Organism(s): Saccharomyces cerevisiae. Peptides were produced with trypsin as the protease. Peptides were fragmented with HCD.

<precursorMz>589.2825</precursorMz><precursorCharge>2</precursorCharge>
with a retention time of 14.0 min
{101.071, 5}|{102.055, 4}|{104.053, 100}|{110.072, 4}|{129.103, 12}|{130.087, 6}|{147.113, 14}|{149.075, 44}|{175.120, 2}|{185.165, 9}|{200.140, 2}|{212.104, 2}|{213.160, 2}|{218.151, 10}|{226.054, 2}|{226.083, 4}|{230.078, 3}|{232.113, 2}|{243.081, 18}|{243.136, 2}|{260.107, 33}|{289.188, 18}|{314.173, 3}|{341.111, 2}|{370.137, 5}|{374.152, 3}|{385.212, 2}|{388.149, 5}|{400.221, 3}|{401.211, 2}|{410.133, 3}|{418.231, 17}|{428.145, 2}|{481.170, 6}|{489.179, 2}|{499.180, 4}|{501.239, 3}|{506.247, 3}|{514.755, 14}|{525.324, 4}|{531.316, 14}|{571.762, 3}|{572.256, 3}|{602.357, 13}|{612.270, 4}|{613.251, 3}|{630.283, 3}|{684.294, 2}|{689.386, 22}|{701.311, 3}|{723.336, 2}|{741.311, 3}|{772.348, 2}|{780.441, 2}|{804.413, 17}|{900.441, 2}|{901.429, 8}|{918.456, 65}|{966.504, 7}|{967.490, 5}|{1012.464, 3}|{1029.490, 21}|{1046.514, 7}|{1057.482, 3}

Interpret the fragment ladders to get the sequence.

The precursor m/z of 589.2825 at charge 2+ translates to a neutral mass of 1176.550 Da.

y series, C-terminal end first, starting from the mass of water plus a proton (19.018):
y1 147.113: +128.095 = K
y2 218.151: +71.038 = A
y3 289.188: +71.037 = A
y4 418.231: +129.043 = E
y5 531.316: +113.085 = L/I
y6 602.357: +71.041 = A
y7 689.386: +87.029 = S
y8 804.413: +115.027 = D
y9 918.456: +114.043 = N
y10 1046.514: +128.058 = Q
Remaining mass between the last y ion and MH+: 131.04 = M

Beginning at a proton (1.007), read the b ions from the N-terminus:
b2 260.107: +259.100 = a gap consistent with C + R, or M + Q
b3 374.152: +114.045 = N
b4 489.179: +115.027 = D

So the match is MQNDSALEAAK, and its mass works out to 1176.544 Da. Telling L from I takes more than these masses.

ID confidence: firm
Interpreted peaks:
ion	m/z
Q immonium	101.071
E immonium	102.055
M immonium	104.053
y1-18	129.103
y1-17	130.087
y1	147.113
y2-18	200.140
y2	218.151
internal ND	230.078
a2	232.113
b2-17	243.081
internal LE	243.136
b2	260.107
y3	289.188
internal ALE	314.173
b3	374.152
internal ALEA	385.212
internal NDSA	388.149
y4-18	400.221
y4	418.231
b4	489.179
y10-18(2+)	514.755
y5	531.316
y6	602.357
y7	689.386
y8	804.413
y9-18	900.441
y9-17	901.429
y9	918.456
y10-17	1029.490
y10	1046.514